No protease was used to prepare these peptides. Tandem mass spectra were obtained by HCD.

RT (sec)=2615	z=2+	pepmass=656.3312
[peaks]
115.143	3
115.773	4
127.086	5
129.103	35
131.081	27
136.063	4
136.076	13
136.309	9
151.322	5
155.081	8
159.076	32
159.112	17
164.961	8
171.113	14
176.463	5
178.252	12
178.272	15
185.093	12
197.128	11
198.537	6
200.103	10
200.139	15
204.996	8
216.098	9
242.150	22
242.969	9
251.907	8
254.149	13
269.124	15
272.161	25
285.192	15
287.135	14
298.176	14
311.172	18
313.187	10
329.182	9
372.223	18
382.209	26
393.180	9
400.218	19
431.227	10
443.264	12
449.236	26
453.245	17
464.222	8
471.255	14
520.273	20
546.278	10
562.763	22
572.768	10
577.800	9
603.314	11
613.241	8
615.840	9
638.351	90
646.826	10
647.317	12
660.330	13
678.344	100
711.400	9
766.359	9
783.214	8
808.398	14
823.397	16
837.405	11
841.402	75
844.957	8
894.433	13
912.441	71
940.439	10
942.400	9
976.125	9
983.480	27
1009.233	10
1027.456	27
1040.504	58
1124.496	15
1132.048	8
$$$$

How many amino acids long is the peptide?
Length: 15 residues.

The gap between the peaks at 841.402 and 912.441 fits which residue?
A gap of 71.039 fits alanine (A), residue mass 71.037.

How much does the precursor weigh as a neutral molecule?
From (m/z − 1.00728) × 2 we get 1310.648 Da.

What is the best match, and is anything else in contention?
1) SALGAAYGTAKSGTG (confident, 99%)

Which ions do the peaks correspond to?
y8 (678.344), y9 (841.402), y10 (912.441), y12 (1040.504), b2 (159.076), a2 (131.081), y11 (983.480), y5 (449.236), b5-H2O (382.209), b3 (272.161), ALG internal (242.150), y6 (520.273), b5 (400.218), a5 (372.223), b4-H2O (311.172), b6-H2O (453.245), y9-H2O (823.397), AK internal (200.139), LG internal (171.113), b6 (471.255), b3-H2O (254.149), immonium Y (136.076), y8-H2O (660.330), y10-H2O (894.433), a6 (443.264), y7-H2O (603.314), ALGA internal (313.187), GAA internal (200.103), y5-H2O (431.227), b4 (329.182), AYGT internal (393.180), y3-H2O (216.098)

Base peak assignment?
m/z 678.344 is y8: the last 8 residues (GTAKSGTG), charge 1+.

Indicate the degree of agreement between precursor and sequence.
The calculated value is m/z 656.3306, and the resulting error is +0.9 ppm.

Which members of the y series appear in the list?
y5, y6, y8, y9, y10, y11 and y12.

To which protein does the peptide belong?
V-type proton ATPase 16 kDa proteolipid subunit c (ATP6V0C, P27449), residues 26 to 40.